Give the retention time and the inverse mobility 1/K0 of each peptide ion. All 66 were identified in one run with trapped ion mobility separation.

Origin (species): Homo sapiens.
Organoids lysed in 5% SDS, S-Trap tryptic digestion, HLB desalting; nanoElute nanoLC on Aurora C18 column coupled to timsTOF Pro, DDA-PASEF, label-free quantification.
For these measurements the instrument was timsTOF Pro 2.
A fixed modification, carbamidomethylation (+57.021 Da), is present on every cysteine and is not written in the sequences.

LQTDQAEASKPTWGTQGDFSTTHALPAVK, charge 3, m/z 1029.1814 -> 1/K0 1.044, RT 47.9 min
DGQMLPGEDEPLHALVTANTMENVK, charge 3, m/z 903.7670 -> 1/K0 0.960, RT 66.6 min
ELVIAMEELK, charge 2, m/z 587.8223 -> 1/K0 0.889, RT 57.3 min
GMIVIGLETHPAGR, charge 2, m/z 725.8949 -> 1/K0 1.024, RT 49.9 min
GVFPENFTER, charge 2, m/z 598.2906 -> 1/K0 0.878, RT 46.1 min
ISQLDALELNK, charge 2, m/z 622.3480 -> 1/K0 0.914, RT 47.4 min
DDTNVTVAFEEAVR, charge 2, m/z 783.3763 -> 1/K0 0.975, RT 59.9 min
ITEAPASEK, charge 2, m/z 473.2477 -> 1/K0 0.789, RT 7.1 min
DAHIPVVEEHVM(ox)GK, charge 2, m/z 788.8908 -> 1/K0 1.007, RT 27.3 min
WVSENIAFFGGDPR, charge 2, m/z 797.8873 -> 1/K0 1.000, RT 64.0 min
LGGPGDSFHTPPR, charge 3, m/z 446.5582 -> 1/K0 0.724, RT 23.0 min
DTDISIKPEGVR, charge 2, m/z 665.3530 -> 1/K0 0.939, RT 29.9 min
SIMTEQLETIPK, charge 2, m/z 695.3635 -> 1/K0 0.961, RT 50.2 min
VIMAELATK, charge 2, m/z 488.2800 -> 1/K0 0.790, RT 34.6 min
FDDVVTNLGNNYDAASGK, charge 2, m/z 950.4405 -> 1/K0 1.089, RT 50.6 min
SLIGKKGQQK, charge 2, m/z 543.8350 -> 1/K0 0.859, RT 0.7 min
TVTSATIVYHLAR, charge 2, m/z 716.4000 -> 1/K0 1.035, RT 39.8 min
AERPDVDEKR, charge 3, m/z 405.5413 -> 1/K0 0.699, RT 4.0 min
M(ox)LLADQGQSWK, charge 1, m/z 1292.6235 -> 1/K0 1.534, RT 33.9 min
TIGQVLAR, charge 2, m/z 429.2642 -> 1/K0 0.768, RT 23.7 min
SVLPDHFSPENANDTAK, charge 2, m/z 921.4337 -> 1/K0 1.058, RT 36.4 min
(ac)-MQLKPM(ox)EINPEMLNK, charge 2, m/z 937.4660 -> 1/K0 1.103, RT 59.3 min
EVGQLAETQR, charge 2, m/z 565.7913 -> 1/K0 0.857, RT 17.0 min
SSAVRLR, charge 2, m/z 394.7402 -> 1/K0 0.738, RT 4.1 min
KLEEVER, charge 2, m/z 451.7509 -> 1/K0 0.762, RT 4.2 min
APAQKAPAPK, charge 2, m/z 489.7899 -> 1/K0 0.814, RT 3.6 min
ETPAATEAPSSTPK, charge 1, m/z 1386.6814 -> 1/K0 1.548, RT 14.4 min
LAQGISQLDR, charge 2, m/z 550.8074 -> 1/K0 0.847, RT 27.5 min
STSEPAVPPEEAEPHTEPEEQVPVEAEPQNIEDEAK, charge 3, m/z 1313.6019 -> 1/K0 1.104, RT 51.2 min
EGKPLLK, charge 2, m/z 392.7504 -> 1/K0 0.772, RT 4.3 min
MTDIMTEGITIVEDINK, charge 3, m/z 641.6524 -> 1/K0 0.874, RT 87.7 min
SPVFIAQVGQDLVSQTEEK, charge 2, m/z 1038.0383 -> 1/K0 1.158, RT 70.2 min
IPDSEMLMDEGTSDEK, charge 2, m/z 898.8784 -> 1/K0 1.036, RT 46.1 min
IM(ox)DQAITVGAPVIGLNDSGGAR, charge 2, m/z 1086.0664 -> 1/K0 1.166, RT 59.6 min
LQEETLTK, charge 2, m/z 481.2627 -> 1/K0 0.781, RT 13.9 min
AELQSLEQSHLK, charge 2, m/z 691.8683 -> 1/K0 0.962, RT 27.1 min
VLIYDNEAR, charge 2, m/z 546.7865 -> 1/K0 0.857, RT 27.7 min
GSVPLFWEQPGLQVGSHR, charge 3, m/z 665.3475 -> 1/K0 0.882, RT 61.8 min
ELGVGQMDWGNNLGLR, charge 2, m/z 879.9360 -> 1/K0 1.061, RT 66.2 min
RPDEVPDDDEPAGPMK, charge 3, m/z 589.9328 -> 1/K0 0.789, RT 25.4 min
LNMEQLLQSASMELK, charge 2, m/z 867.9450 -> 1/K0 1.062, RT 83.4 min
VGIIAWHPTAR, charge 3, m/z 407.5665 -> 1/K0 0.731, RT 39.4 min
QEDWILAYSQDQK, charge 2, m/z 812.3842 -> 1/K0 1.020, RT 54.5 min
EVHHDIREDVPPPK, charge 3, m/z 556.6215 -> 1/K0 0.767, RT 15.9 min
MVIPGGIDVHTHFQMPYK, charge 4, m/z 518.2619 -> 1/K0 0.782, RT 65.0 min
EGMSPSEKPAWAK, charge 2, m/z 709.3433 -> 1/K0 0.969, RT 22.6 min
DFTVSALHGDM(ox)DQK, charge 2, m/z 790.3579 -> 1/K0 1.011, RT 33.2 min
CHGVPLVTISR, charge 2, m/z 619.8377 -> 1/K0 0.897, RT 33.0 min
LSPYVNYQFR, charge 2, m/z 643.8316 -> 1/K0 0.929, RT 46.4 min
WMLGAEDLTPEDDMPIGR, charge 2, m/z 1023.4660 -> 1/K0 1.126, RT 73.4 min
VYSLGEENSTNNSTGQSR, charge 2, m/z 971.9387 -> 1/K0 1.068, RT 21.0 min
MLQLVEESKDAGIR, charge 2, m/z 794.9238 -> 1/K0 1.088, RT 42.5 min
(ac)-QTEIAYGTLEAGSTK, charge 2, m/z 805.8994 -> 1/K0 1.013, RT 43.6 min
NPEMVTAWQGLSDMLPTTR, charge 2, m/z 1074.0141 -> 1/K0 1.161, RT 80.7 min
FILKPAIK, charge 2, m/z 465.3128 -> 1/K0 0.830, RT 32.2 min
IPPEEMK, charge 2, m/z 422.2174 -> 1/K0 0.735, RT 12.6 min
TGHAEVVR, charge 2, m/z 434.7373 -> 1/K0 0.779, RT 2.2 min
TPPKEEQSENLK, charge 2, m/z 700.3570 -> 1/K0 0.959, RT 6.9 min
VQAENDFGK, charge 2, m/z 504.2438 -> 1/K0 0.808, RT 11.2 min
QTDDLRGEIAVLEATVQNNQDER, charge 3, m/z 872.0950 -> 1/K0 0.915, RT 69.4 min
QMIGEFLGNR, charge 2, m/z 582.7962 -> 1/K0 0.871, RT 47.8 min
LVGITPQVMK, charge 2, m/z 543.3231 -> 1/K0 0.834, RT 43.7 min
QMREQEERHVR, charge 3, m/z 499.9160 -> 1/K0 0.757, RT 2.9 min
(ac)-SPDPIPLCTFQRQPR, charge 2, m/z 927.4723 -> 1/K0 1.126, RT 49.7 min
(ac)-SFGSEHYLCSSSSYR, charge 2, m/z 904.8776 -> 1/K0 1.068, RT 43.3 min
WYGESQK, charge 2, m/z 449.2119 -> 1/K0 0.796, RT 10.9 min